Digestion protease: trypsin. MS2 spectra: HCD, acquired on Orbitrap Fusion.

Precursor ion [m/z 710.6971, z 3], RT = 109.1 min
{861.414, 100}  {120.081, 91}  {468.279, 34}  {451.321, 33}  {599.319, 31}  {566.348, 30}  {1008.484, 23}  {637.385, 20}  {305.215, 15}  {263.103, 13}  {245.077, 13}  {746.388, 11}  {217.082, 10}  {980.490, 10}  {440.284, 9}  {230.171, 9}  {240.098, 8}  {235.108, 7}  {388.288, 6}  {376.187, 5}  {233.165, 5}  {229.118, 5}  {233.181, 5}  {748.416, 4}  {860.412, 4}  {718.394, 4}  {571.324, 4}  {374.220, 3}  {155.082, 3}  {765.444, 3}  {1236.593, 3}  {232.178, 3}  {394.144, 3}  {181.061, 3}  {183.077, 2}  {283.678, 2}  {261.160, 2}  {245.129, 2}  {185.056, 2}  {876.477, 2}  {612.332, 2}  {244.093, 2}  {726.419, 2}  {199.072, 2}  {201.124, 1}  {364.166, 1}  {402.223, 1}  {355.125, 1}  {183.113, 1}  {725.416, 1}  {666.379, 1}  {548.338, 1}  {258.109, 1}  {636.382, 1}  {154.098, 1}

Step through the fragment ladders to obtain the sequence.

Precursor record: m/z 710.6971 | charge 3+ | neutral mass 2129.069 Da.

y ions read from the C-terminal end; the starting point is water plus a proton (19.018):
y1 451.321: +432.303 = K(+304.21)
y2 566.348: +115.027 = D
y3 637.385: +71.037 = A
y4 765.444: +128.059 = Q
MH+ - last y ion: 1364.63 = unidentified residues

b ladder, starting at 1.007 for a proton, read from the N-terminus:
b1 468.279: +467.272 = Y with the terminal +304.21
b2 599.319: +131.040 = M
b3 746.388: +147.069 = F
b4 861.414: +115.026 = D
b5 1008.484: +147.070 = F
b7 1236.593: +228.109 = perhaps D + L/I, or E + V, or M + P (order unknown)

Between the cleavages of b 1236.593 and y 765.444, by the precursor mass: 129.05 = E

What the steps support is [+304.2071]-YMFDF{228.109}EQADK[+304.2071]; they leave the rest open.

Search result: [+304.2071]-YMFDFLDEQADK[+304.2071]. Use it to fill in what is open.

LD weighs 228.111, for the gap of 228.109.
Calculated mass 2129.064 Da; observed 2129.069 Da.

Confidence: 0.99
Peak identities: 451.321 = y1 | 566.348 = y2 | 283.678 = y2(2+) | 637.385 = y3 | 765.444 = y4 | 468.279 = b1 | 599.319 = b2 | 746.388 = b3 | 861.414 = b4 | 1008.484 = b5 | 1236.593 = b7 | 548.338 = y2-H2O | 748.416 = y4-NH3 | 374.220 = y4-H2O(2+) | 876.477 = y5-H2O | 440.284 = a1 | 571.324 = a2 | 718.394 = a3 | 980.490 = a5 | 201.124 = int. LD-CO | 217.082 = int. DE-CO | 229.118 = int. LD | 233.165 = int. FL-CO | 235.108 = int. FD-CO | 240.098 = int. EQ-H2O | 245.077 = int. DE | 258.109 = int. EQ | 261.160 = int. FL | 263.103 = int. FD | 376.187 = int. DFL | 394.144 = int. MFD | 120.081 = immonium F | 305.215 = tag ion